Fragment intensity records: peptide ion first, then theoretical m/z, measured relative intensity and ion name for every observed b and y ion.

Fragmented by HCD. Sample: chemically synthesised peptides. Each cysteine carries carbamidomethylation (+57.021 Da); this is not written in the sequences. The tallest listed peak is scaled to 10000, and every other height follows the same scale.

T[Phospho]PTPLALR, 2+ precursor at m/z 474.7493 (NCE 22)
175.119|800 "y1"
279.074|2900 "b2"
285.192|1100 "y5^2+"
288.203|700 "y2"
335.716|2700 "y6^2+"
359.240|800 "y3"
380.122|1500 "b3"
384.242|4299 "y7^2+"
472.324|900 "y4"
569.377|10000 "y5"
670.425|2100 "y6"
767.477|5400 "y7"

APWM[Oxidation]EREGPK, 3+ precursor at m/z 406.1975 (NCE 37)
147.113|5581 "y1"
169.097|3489 "b2"
244.166|5581 "y2"
293.669|930 "y5^2+"
301.187|8140 "y3"
358.190|1628 "y6^2+"
430.230|2094 "y4"
431.708|4187 "y7^2+"
524.748|8374 "y8^2+"
573.274|1628 "y9^2+"
586.331|4419 "y5"
715.373|10000 "y6"
862.409|6279 "y7"
1048.488|1628 "y8"

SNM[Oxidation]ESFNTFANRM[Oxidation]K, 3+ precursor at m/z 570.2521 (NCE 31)
147.113|900 "y1"
202.082|5498 "b2"
294.148|200 "y2"
318.168|600 "y5^2+"
349.118|1300 "b3"
391.703|1200 "y6^2+"
442.226|1100 "y7^2+"
450.249|300 "y3"
478.160|400 "b4"
499.248|2000 "y8^2+"
564.292|2500 "y4"
572.782|3401 "y9^2+"
616.298|10000 "y10^2+"
635.329|5098 "y5"
680.819|8198 "y11^2+"
754.337|5698 "y12^2+"
782.398|2300 "y6"
811.359|200 "y13^2+"
883.445|1400 "y7"
997.488|1100 "y8"
1144.557|200 "y9"
1231.589|200 "y10"

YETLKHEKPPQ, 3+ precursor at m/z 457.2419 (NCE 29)
147.076|900 "y1"
244.129|1200 "y2"
293.113|2300 "b2"
341.182|4700 "y3"
368.193|2100 "y6^2+"
394.161|400 "b3"
432.240|1600 "y7^2+"
469.277|800 "y4"
488.782|900 "y8^2+"
515.272|100 "b8^2+"
539.306|10000 "y9^2+"
563.798|200 "b9^2+"
598.320|1100 "y5"
603.828|6099 "y10^2+"
612.325|400 "b10^2+"
735.378|1700 "y6"
863.473|400 "y7"

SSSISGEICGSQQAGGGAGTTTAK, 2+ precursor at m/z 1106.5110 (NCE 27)
147.113|600 "y1"
218.150|1000 "y2"
262.103|900 "b3"
319.198|1200 "y3"
375.187|400 "b4"
420.245|1400 "y4"
462.219|800 "b5"
521.293|700 "y5"
578.314|3000 "y6"
648.284|2200 "b7"
649.352|900 "y7"
706.373|1400 "y8"
726.331|1000 "y16^2+"
761.368|1899 "b8"
763.394|2100 "y9"
782.873|900 "y17^2+"
820.416|6699 "y10"
847.394|300 "y18^2+"
875.905|1200 "y19^2+"
891.453|5898 "y11"
919.421|2500 "y20^2+"
921.398|1000 "b9"
975.963|1300 "y21^2+"
978.420|300 "b10"
1019.512|4099 "y12"
1065.452|500 "b11"
1147.570|2000 "y13"
1193.510|800 "b12"
1234.602|1600 "y14"
1291.624|6201 "y15"
1321.569|1000 "b13"
1392.606|1200 "b14"
1449.627|300 "b15"
1451.654|10000 "y16"
1564.738|3701 "y17"
1634.708|300 "b18"
1693.781|600 "y18"
1750.802|2000 "y19"
1837.834|1899 "y20"

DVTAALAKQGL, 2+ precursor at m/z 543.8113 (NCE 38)
132.102|3044 "y1"
189.123|1848 "y2"
215.103|10000 "b2"
315.203|217 "y6^2+"
316.150|4238 "b3"
317.182|3696 "y3"
387.187|2283 "b4"
445.277|7935 "y4"
458.225|2065 "b5"
516.314|6631 "y5"
571.309|435 "b6"
629.398|3152 "y6"
700.435|3479 "y7"
771.472|1087 "y8"
872.520|761 "y9"
898.499|217 "b9"